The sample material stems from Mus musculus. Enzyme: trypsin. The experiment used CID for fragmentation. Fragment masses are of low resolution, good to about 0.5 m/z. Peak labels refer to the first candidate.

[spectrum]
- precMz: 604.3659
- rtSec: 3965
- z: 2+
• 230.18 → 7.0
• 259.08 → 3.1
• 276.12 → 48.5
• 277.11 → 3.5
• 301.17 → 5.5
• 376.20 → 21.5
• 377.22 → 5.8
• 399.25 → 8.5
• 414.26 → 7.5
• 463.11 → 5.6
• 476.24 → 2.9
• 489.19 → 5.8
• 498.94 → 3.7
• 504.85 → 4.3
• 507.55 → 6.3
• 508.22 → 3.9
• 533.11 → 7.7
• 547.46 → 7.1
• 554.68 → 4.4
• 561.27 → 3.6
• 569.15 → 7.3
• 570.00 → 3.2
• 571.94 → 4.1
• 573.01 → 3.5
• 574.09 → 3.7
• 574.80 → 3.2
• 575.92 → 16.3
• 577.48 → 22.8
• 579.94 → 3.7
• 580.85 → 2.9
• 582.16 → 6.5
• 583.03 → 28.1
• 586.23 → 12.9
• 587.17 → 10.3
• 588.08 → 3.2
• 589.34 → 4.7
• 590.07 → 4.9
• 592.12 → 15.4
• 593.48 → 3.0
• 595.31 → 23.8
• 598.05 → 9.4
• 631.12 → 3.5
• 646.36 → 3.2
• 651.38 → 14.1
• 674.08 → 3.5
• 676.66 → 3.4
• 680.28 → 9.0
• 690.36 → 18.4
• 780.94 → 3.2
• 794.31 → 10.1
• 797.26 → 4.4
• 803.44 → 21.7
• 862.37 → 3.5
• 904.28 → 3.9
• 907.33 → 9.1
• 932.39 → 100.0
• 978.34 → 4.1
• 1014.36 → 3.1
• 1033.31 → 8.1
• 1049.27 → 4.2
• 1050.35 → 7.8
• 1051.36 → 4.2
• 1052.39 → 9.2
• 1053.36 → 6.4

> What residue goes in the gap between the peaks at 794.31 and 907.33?
The gap equals 113.02 and corresponds to leucine or isoleucine (L/I), which has a residue mass of 113.08.

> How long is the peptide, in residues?
8 residues long.

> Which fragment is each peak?
276.12 → y2
794.31 → y6
907.33 → y7
301.17 → b1
414.26 → b2
577.48 → b3
690.36 → b4
803.44 → b5
932.39 → b6
1033.31 → b7
259.08 → y2-NH3
595.31 → precursor-H2O++

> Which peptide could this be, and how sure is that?
[TMT6plex]-ALYLLETR - firm, 99%

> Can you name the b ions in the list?
b1, b2, b3, b4, b5, b6 and b7.

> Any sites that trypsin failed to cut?
It has none.

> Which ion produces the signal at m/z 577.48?
m/z 577.48: b3, the first 3 residues (ALY), charge 1+.